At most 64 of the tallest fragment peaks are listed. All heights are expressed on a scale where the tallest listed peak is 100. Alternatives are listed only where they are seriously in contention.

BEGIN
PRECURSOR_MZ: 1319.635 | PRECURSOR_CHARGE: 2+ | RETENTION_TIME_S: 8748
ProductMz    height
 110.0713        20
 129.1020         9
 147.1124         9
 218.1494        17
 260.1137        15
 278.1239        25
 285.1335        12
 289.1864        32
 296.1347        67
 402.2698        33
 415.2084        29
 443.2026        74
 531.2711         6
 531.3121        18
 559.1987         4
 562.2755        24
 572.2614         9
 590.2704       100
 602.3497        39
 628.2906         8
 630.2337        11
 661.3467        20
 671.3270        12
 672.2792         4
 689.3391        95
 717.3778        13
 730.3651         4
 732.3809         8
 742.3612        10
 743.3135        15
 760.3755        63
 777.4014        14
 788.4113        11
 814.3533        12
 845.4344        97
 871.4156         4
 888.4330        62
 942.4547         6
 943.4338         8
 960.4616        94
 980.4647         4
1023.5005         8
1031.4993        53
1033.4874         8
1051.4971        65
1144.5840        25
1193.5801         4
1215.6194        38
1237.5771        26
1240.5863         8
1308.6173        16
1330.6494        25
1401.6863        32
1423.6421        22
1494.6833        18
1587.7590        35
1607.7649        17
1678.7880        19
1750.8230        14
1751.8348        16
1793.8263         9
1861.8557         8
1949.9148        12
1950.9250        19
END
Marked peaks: 147.11 [y1 +K], 218.15 [y2 +A], 289.19 [y3 +A], 402.27 [y4 +L], 531.31 [y5 +E], 602.35 [y6 +A], 717.38 [y7 +D], 788.41 [y8 +A], 845.43 [y9 +G], 960.46 [y10 +N[+0.9840]], 1031.50 [y11 +A], 1144.58 [y12 +L], 1215.62 [y13 +A], 1330.65 [y14 +D], 1401.69 [y15 +A], 1587.76 [y16 +W], 1750.82 [y17 +Y], 1949.91 [y19 +AQ], 1240.59 [y23^2], 296.13 [b3 +ASH], 443.20 [b4 +F], 590.27 [b5 +F], 689.34 [b6 +V], 760.38 [b7 +A], 888.43 [b8 +Q], 1051.50 [b9 +Y], 1237.58 [b10 +W], 1308.62 [b11 +A], 1423.64 [b12 +D], 1494.68 [b13 +A], 1607.76 [b14 +L], 1678.79 [b15 +A], 1793.83 [b16 +N[+0.9840]], 129.10 [y1-18], 942.45 [y10-18], 943.43 [y10-17], 1861.86 [y18-17], 278.12 [b3-18], 572.26 [b5-18], 671.33 [b6-18], 742.36 [b7-18], 871.42 [b8-17], 1033.49 [b9-18], 415.21 [a4], 562.28 [a5], 661.35 [a6], 732.38 [a7], 1023.50 [a9], 285.13 [internal HF], 531.27 [internal HFFV], 110.07 [Imm-H], 1751.83 [y17+i], 1950.93 [y19+i]
Sequences that fit: {"ASHFFVAQYWADALAN[+0.9840]GADAELAAK": "99%"}
Mods: deamidation on N16 | Chemical formula: C121H172N30O37 | Cleavages seen: 23 of 24 | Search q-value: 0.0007 | Measured neutral mass: 2637.255 Da | Stretches of unproven order: A1-S2

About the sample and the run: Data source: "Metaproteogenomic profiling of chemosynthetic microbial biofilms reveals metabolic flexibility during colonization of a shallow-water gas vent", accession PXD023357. Digestion of the proteins employed trypsin.